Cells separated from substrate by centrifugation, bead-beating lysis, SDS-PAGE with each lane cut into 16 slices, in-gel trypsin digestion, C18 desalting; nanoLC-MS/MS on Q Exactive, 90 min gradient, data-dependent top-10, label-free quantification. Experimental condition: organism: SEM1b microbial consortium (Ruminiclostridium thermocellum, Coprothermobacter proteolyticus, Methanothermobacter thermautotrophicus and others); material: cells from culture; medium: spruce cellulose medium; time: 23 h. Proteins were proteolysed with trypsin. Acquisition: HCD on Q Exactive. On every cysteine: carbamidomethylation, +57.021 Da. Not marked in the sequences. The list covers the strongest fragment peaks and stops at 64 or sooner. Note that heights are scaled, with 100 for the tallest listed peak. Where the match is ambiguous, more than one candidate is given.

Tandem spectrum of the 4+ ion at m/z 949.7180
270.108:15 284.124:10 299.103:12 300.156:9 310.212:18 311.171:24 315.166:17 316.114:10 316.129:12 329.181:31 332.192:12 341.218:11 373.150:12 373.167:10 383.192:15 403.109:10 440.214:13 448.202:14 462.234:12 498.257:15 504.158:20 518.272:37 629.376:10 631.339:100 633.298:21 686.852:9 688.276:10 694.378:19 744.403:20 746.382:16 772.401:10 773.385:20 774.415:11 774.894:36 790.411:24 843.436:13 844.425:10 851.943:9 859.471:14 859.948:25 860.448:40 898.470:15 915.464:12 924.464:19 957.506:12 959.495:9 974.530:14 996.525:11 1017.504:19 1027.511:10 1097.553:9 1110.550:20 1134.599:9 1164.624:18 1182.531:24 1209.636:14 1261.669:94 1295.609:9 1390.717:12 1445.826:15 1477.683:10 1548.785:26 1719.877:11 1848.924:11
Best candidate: NTIFTNVALTDDGDVWWEGIGTEPPAHLIDWQGK
How sure: high
Modifications: none | Formula: C173H251N43O54 | Calculated mass: 3794.8217 Da | Error: +5.6 ppm | Bonds covered: 18 of 33 | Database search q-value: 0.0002 | Source protein: Phosphoenolpyruvate carboxykinase [GTP] (pckG, A3DJE3) | Protein positions: 334-367 | Organism: Acetivibrio thermocellus | Precursor neutral mass: 3794.843 Da
Annotated peaks:
270.108 15 n/a
284.124 10 n/a
299.103 12 n/a
300.156 9 int EGI
310.212 18 n/a
311.171 24 b3-H2O
315.166 17 y3-NH3
316.114 10 n/a
316.129 12 int WE
329.181 31 b3
332.192 12 y3
341.218 11 n/a
373.150 12 int WEG
373.167 10 int WW
383.192 15 n/a
403.109 10 int DDGD
440.214 13 n/a
448.202 14 n/a
462.234 12 int FTNV
498.257 15 n/a
504.158 20 n/a
518.272 37 y4
629.376 10 int PPAHLI
631.339 100 y11^2
633.298 21 y5
686.852 9 y12-H2O^2
688.276 10 n/a
694.378 19 n/a
744.403 20 n/a
746.382 16 y6
772.401 10 b7-H2O
773.385 20 b7-NH3
774.415 11 n/a
774.894 36 y14^2
790.411 24 b7
843.436 13 b8-H2O
844.425 10 b8-NH3
851.943 9 n/a
859.471 14 y7
859.948 25 y16^2
860.448 40 y16^2 isotope
898.470 15 n/a
915.464 12 y17-H2O^2
924.464 19 y17^2
957.506 12 b9-NH3
959.495 9 n/a
974.530 14 b9
996.525 11 y8
1017.504 19 y18^2
1027.511 10 n/a
1097.553 9 n/a
1110.550 20 y19^2
1134.599 9 n/a
1164.624 18 y10
1182.531 24 n/a
1209.636 14 n/a
1261.669 94 y11
1295.609 9 n/a
1390.717 12 y12
1445.826 15 n/a
1477.683 10 b14
1548.785 26 y14
1719.877 11 n/a
1848.924 11 n/a